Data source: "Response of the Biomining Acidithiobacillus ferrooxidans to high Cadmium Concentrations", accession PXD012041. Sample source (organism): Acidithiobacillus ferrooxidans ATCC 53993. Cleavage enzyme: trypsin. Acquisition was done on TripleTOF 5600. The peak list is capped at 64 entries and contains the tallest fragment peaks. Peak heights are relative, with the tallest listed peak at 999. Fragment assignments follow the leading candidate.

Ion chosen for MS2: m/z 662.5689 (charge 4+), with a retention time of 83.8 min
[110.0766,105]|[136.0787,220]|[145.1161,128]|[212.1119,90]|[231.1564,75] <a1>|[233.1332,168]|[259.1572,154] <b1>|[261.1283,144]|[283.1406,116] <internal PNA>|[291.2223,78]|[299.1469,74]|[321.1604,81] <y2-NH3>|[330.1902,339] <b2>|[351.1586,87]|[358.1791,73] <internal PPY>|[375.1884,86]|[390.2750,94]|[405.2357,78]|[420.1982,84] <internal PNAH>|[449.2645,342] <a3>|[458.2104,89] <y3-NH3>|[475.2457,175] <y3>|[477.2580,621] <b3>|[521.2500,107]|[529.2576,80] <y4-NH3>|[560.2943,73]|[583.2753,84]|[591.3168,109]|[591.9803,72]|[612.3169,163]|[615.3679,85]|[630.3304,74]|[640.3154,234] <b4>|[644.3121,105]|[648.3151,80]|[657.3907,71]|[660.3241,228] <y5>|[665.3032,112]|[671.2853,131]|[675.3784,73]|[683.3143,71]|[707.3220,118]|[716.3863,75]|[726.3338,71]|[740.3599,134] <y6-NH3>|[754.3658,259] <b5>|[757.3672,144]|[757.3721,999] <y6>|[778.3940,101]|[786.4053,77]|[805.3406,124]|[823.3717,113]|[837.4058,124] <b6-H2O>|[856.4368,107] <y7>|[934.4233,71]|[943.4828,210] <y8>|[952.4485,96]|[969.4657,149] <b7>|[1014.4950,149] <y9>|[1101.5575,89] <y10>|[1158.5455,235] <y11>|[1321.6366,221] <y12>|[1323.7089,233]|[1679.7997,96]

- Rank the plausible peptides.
  #1 [iTRAQ4plex]-NAFYNTNPPYYGSASVPNAHYR (near certain)

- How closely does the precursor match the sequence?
  The deviation from the calculated m/z of 662.5666 is +3.5 ppm.

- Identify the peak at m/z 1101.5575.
  The peak at m/z 1101.5575 is assigned to y10, which represents the last 10 residues (SASVPNAHYR), charge 1+.

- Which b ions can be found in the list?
  b1, b2, b3, b4, b5 and b7.

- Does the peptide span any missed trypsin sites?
  None present.